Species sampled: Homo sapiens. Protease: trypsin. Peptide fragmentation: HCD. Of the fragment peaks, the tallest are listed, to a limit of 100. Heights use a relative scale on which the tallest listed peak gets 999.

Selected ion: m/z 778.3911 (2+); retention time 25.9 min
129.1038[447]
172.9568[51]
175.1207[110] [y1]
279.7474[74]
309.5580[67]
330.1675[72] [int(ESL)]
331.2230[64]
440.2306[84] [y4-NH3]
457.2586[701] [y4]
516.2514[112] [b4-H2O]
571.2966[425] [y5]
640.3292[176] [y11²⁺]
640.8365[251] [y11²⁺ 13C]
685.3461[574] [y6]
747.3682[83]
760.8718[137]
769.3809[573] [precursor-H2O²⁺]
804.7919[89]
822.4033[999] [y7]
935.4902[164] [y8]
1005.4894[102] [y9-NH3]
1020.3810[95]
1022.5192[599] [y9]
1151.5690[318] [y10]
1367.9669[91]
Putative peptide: EFKESLHNNPANR, high
Mods: none; Explained intensity: 81%; Protein match: Voltage-dependent calcium channel gamma-3 subunit (CACNG3, O60359); Observed mass: 1554.768 Da